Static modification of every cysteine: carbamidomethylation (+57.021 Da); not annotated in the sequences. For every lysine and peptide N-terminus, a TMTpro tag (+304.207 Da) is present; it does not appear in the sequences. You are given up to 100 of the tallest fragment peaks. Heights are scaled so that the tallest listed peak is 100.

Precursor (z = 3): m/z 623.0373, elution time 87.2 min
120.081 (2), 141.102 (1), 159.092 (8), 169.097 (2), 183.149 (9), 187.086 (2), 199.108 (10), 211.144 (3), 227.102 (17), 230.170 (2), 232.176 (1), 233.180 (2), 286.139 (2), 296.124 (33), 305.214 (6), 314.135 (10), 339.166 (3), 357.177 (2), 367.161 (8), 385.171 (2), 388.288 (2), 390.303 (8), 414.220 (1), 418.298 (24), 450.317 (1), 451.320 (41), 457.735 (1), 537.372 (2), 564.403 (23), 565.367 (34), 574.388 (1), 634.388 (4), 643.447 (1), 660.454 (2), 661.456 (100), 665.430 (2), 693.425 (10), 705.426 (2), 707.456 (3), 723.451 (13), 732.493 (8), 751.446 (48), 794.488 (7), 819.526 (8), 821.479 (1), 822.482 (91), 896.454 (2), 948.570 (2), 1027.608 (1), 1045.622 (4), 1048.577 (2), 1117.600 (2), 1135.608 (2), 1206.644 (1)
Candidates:
* IFWAPESAPLK | 0.99
Calculated mass: 1866.0901 Da | Precursor mass error: +0.0 ppm | Measured neutral mass: 1866.090 Da | Specificity: one end was not made by the enzyme
Marked peaks:
ion	m/z
y1	451.320
y2	564.403
y3	661.456
y4	732.493
y5	819.526
y6	948.570
y7	1045.622
b1	418.298
b2	565.367
b3	751.446
b4	822.482
b6	1048.577
b7	1135.608
b8	1206.644
y3-H2O	643.447
y7-H2O	1027.608
b7-H2O	1117.600
a1	390.303
a2	537.372
a3	723.451
a4	794.488
int AP-CO	141.102
int AP	169.097
int PL-CO	183.149
int PE-CO	199.108
int PL	211.144
int PE	227.102
int PES-H2O	296.124
int PES	314.135
int APES	385.171
immonium F	120.081
immonium W	159.092
tag ion	305.214

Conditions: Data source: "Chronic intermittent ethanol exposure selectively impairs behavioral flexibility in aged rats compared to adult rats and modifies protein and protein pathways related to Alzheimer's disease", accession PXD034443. Sample organism: Rattus norvegicus. Recorded for this sample: material: hippocampus; time: aged (70 weeks old at start); tmt mix: ethanol gavage and water gavage rats; fraction: 18. Proteins were cut into peptides with trypsin. Data were collected on Q Exactive HF.